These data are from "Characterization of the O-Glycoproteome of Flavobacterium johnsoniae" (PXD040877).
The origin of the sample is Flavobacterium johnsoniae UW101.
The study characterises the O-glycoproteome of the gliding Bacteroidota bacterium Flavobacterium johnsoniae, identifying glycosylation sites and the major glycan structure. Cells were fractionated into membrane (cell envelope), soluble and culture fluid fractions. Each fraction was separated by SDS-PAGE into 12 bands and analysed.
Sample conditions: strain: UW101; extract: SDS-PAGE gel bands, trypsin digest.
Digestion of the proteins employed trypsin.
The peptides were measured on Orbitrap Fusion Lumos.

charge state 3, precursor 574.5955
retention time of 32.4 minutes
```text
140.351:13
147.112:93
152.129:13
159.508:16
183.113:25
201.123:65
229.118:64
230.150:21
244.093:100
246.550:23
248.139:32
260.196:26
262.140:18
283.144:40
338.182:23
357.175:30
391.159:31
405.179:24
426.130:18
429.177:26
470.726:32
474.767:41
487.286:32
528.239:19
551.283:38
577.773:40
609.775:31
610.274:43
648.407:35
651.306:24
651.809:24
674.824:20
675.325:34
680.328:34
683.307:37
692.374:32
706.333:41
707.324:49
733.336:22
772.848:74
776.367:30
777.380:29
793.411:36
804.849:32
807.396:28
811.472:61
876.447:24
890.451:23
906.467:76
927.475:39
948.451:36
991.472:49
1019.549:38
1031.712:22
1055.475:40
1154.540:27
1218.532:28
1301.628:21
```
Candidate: IDQFYDM[+15.9949]IEKEM[+15.9949]K
Probability correct: 99%
Close rivals: -
Modified residues: oxidation on M7 and oxidation on M12
Formula: C75H116N16O26S2
Calculated mass: 1720.7688 Da
Error: -2.4 ppm
Cleavages seen: 10 of 12
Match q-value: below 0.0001
From protein: OmpA/MotB domain protein (Fjoh_2921, A5FFS2)
Order not shown by the fragments: K10-M12
Fragment assignments: 147.11 y1, 551.28 y4, 680.33 y5, 793.41 y6, 470.73 y7^2+, 1055.48 y8, 528.24 y8^2+, 1218.53 y9, 609.78 y9^2+, 683.31 y10^2+, 804.85 y12^2+, 229.12 b2, 357.18 b3, 230.15 y2-CH4SO, 405.18 y3-H2O, 487.29 y4-CH4SO, 876.45 y7-CH4SO, 991.47 y8-CH4SO, 1154.54 y9-CH4SO, 577.77 y9-CH4SO^2+, 651.31 y10-CH4SO^2+, 772.85 y12-CH4SO^2+, 201.12 a2, 391.16 internal-DQF, 426.13 internal-YDM[+15.9949], 610.27 y9^2+ isotope, 651.81 y10-CH4SO^2+ isotope
Apparently also in the isolation window: LSHYFQIIK/2 at m/z 574.83, with 260.20 y2, 338.18 b3, 648.41 y5, 776.37 b6, 811.47 y6